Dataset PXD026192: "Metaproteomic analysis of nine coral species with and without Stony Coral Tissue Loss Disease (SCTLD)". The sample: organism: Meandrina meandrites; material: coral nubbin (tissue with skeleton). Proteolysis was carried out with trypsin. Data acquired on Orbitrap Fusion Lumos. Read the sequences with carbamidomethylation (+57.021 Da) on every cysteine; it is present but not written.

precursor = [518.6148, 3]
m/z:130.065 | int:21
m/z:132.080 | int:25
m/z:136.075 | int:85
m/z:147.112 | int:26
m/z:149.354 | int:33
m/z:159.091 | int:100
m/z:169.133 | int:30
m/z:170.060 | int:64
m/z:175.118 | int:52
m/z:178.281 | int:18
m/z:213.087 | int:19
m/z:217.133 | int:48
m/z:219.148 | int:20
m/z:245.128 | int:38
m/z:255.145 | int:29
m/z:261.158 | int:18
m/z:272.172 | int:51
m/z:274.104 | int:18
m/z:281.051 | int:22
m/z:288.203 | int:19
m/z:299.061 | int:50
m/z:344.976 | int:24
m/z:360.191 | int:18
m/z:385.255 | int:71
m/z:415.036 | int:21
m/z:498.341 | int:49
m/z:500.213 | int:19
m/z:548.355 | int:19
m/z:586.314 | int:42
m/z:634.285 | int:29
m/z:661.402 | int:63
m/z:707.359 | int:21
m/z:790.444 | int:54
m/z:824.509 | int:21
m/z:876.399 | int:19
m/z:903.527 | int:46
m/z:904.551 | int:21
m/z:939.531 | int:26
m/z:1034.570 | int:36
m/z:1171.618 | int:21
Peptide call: WPVHMLEYILPR
Reliability: very strong, 99%
Not ruled out: none close
PTMs: none; Precursor error: +0.1 ppm; Stretches of unproven order: W1-V3
Ions assigned:
m/z:130.065 | int:21 | assignment:n/a
m/z:132.080 | int:25 | assignment:n/a
m/z:136.075 | int:85 | assignment:immonium Y
m/z:147.112 | int:26 | assignment:n/a
m/z:149.354 | int:33 | assignment:n/a
m/z:159.091 | int:100 | assignment:immonium W
m/z:169.133 | int:30 | assignment:n/a
m/z:170.060 | int:64 | assignment:n/a
m/z:175.118 | int:52 | assignment:y1
m/z:178.281 | int:18 | assignment:n/a
m/z:213.087 | int:19 | assignment:n/a
m/z:217.133 | int:48 | assignment:n/a
m/z:219.148 | int:20 | assignment:n/a
m/z:245.128 | int:38 | assignment:n/a
m/z:255.145 | int:29 | assignment:y2-NH3
m/z:261.158 | int:18 | assignment:n/a
m/z:272.172 | int:51 | assignment:y2
m/z:274.104 | int:18 | assignment:n/a
m/z:281.051 | int:22 | assignment:n/a
m/z:288.203 | int:19 | assignment:n/a
m/z:299.061 | int:50 | assignment:n/a
m/z:344.976 | int:24 | assignment:n/a
m/z:360.191 | int:18 | assignment:n/a
m/z:385.255 | int:71 | assignment:y3
m/z:415.036 | int:21 | assignment:n/a
m/z:498.341 | int:49 | assignment:y4
m/z:500.213 | int:19 | assignment:n/a
m/z:548.355 | int:19 | assignment:n/a
m/z:586.314 | int:42 | assignment:y9²⁺
m/z:634.285 | int:29 | assignment:n/a
m/z:661.402 | int:63 | assignment:y5
m/z:707.359 | int:21 | assignment:n/a
m/z:790.444 | int:54 | assignment:y6
m/z:824.509 | int:21 | assignment:n/a
m/z:876.399 | int:19 | assignment:n/a
m/z:903.527 | int:46 | assignment:y7
m/z:904.551 | int:21 | assignment:n/a
m/z:939.531 | int:26 | assignment:n/a
m/z:1034.570 | int:36 | assignment:y8
m/z:1171.618 | int:21 | assignment:y9